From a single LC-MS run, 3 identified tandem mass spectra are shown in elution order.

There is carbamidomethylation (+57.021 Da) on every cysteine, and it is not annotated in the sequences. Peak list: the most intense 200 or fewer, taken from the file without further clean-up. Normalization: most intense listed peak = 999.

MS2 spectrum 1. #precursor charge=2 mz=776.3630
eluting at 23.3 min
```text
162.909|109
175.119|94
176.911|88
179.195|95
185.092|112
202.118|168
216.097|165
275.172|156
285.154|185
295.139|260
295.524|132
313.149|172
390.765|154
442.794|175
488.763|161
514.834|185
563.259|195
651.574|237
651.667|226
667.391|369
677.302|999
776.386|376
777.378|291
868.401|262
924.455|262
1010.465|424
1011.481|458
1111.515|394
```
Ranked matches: {"GAPSQTSFVNCQQK": "very likely"}
What each peak is:
* 275.172 = y2
* 563.259 = y4
* 677.302 = y5
* 1010.465 = y8
* 1111.515 = y9
* 313.149 = b4
* 295.139 = b4-H2O
* 285.154 = a4
* 185.092 = int(PS)
* 216.097 = int(SQ)

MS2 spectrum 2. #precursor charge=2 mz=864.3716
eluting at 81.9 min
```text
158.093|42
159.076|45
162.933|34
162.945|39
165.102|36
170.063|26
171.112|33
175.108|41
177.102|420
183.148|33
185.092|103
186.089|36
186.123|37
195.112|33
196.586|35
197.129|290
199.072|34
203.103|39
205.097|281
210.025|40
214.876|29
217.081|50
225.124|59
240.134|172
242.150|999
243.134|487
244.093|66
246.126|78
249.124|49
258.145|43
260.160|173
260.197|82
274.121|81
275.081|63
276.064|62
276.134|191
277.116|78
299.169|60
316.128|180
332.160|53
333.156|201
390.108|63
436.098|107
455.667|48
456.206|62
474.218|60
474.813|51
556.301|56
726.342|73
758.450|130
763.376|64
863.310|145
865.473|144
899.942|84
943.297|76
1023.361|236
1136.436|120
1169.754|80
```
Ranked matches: {"KESENCDCLQGFQL": "very likely"}
What each peak is:
* 260.160 = y2
* 258.145 = b2
* 474.218 = b4
* 1023.361 = b8
* 1136.436 = b9
* 242.150 = y2-H2O
* 243.134 = y2-NH3
* 240.134 = b2-H2O
* 456.206 = b4-H2O
* 299.169 = int(LQG)
* 333.156 = int(QGF)
* 390.108 = int(NCD)
* 436.098 = int(CDC)

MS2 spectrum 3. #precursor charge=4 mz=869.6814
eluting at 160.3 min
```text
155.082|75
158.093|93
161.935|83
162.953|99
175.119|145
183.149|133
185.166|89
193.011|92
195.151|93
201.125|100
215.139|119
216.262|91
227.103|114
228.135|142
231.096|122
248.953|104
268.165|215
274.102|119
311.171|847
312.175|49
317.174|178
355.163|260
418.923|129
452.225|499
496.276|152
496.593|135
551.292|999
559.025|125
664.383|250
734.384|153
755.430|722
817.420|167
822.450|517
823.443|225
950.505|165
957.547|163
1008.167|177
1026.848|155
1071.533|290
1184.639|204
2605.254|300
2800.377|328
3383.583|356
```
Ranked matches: {"KPPTFNDASLIATELLDSGYEFDQGTIVYNR with an M+1 precursor": "very likely"}
What each peak is:
* 175.119 = y1
* 452.225 = y3
* 551.292 = y4
* 664.383 = y5
* 822.450 = y7
* 950.505 = y8
* 1071.533 = b10
* 1184.639 = b11
* 158.093 = y1-NH3
* 734.384 = b14-H2O²⁺
* 274.102 = int(DAS)

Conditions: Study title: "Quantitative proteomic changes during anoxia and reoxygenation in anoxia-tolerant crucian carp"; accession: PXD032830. The study asks how the proteome of the anoxia-tolerant crucian carp responds to anoxia and reoxygenation. Brain, heart and liver from fish kept in normoxia, five days of anoxia, or five days of anoxia plus one day of reoxygenation (six fish per group) were analysed by label-free proteomics. The sample: organism: Carassius carassius. For digestion, trypsin was used. Spectrometer: Q Exactive.